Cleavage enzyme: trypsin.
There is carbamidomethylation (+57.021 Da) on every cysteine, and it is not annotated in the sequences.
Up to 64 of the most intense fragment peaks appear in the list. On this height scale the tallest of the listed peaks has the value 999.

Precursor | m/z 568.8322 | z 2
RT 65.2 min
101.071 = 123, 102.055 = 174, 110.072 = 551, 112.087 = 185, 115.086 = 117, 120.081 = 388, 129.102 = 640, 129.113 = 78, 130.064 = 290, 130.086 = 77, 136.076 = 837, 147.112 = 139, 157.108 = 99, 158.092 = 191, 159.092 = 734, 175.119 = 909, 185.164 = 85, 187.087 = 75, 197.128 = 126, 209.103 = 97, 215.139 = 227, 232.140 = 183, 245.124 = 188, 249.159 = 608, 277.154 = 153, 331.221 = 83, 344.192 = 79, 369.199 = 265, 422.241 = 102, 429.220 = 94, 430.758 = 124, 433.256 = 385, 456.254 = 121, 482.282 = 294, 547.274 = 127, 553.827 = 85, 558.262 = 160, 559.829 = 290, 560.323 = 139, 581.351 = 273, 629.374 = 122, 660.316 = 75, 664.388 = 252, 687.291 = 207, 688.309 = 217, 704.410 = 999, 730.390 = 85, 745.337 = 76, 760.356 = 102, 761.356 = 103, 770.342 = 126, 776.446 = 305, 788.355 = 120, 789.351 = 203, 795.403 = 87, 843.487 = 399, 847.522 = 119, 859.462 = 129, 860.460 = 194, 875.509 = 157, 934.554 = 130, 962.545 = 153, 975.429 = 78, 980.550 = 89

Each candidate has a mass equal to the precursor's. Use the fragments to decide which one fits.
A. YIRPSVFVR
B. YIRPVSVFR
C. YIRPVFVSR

YIRPVFVSR, labeled C.

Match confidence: confident
Annotated peaks:
ion	m/z
y6	704.410
y1	175.119
Imm-Y	136.076
a2	249.159
y7-NH3	843.487
Imm-F	120.081
b3	433.256
b6	776.446
prec-H2O++	559.829
y1-NH3	158.092
y2-NH3	245.124
Imm-R-NH3	112.087
b7	875.509
b2	277.154
b8	962.545
prec-NH3++	560.323
a8	934.554
internal PV	197.128
y7++	430.758
b5	629.374
a7	847.522
y7-NH3++	422.241
y1-H2O	157.108
y3-NH3	344.192
Imm-R	129.113